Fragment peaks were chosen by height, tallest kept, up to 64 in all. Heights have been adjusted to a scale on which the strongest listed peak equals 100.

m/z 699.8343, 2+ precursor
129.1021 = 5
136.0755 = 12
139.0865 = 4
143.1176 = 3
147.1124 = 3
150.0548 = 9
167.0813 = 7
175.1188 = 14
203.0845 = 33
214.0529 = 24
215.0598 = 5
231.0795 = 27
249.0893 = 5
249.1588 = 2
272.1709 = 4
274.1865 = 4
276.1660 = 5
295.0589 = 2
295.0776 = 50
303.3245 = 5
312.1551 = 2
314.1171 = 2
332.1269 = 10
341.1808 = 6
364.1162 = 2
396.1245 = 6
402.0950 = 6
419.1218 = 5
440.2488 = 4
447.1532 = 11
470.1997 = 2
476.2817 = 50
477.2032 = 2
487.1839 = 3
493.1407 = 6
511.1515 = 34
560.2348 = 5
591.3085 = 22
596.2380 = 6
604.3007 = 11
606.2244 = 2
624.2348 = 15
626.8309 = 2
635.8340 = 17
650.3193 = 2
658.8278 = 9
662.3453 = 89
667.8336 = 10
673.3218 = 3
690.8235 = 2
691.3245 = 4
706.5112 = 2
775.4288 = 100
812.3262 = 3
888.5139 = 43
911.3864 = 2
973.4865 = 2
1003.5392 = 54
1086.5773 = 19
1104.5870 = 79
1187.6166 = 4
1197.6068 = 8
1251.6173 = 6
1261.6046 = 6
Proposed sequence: M[Oxidation]M[Oxidation]TDIIADSLTR (prob. 99%)
Modifications: oxidation on M1 and oxidation on M2 | Chemical formula: C56H99N15O22S2 | Order taken from the database: S9-L10
Peak assignments:
129.1021 = 5 (n/a)
136.0755 = 12 (n/a)
139.0865 = 4 (n/a)
143.1176 = 3 (n/a)
147.1124 = 3 (n/a)
150.0548 = 9 (n/a)
167.0813 = 7 (n/a)
175.1188 = 14 (y1)
203.0845 = 33 (n/a)
214.0529 = 24 (n/a)
215.0598 = 5 (n/a)
231.0795 = 27 (b2-CH4SO)
249.0893 = 5 (int. M[Oxidation]T)
249.1588 = 2 (n/a)
272.1709 = 4 (n/a)
274.1865 = 4 (n/a)
276.1660 = 5 (y2)
295.0589 = 2 (n/a)
295.0776 = 50 (b2)
303.3245 = 5 (n/a)
312.1551 = 2 (n/a)
314.1171 = 2 (n/a)
332.1269 = 10 (b3-CH4SO)
341.1808 = 6 (n/a)
364.1162 = 2 (int. M[Oxidation]TD)
396.1245 = 6 (b3)
402.0950 = 6 (n/a)
419.1218 = 5 (n/a)
440.2488 = 4 (n/a)
447.1532 = 11 (b4-CH4SO)
470.1997 = 2 (n/a)
476.2817 = 50 (y4)
477.2032 = 2 (int. M[Oxidation]TDI)
487.1839 = 3 (n/a)
493.1407 = 6 (b4-H2O)
511.1515 = 34 (b4)
560.2348 = 5 (b5-CH4SO)
591.3085 = 22 (y5)
596.2380 = 6 (a5)
604.3007 = 11 (n/a)
606.2244 = 2 (b5-H2O)
624.2348 = 15 (b5)
626.8309 = 2 (n/a)
635.8340 = 17 (n/a)
650.3193 = 2 (n/a)
658.8278 = 9 (n/a)
662.3453 = 89 (y6)
667.8336 = 10 (precursor-CH4SO 2+)
673.3218 = 3 (b6-CH4SO)
690.8235 = 2 (precursor-H2O 2+)
691.3245 = 4 (precursor-NH3 2+)
706.5112 = 2 (n/a)
775.4288 = 100 (y7)
812.3262 = 3 (n/a)
888.5139 = 43 (y8)
911.3864 = 2 (n/a)
973.4865 = 2 (n/a)
1003.5392 = 54 (y9)
1086.5773 = 19 (y10-H2O)
1104.5870 = 79 (y10)
1187.6166 = 4 (y11-CH4SO)
1197.6068 = 8 (n/a)
1251.6173 = 6 (y11)
1261.6046 = 6 (n/a)

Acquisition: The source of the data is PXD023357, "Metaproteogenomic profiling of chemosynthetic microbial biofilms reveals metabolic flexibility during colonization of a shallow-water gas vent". Recorded for this sample: organism: microbial mat metagenome (Epsilon- and Gammaproteobacteria); material: filamentous microbial biofilm; setting: shallow-water marine gas vent, about 3 m depth; extract: total protein, Laemmli buffer and urea, in-gel trypsin digest; method: label-free nanoLC-MS/MS, C18, Q Exactive HF, data-dependent acquisition. The proteins were cleaved with trypsin.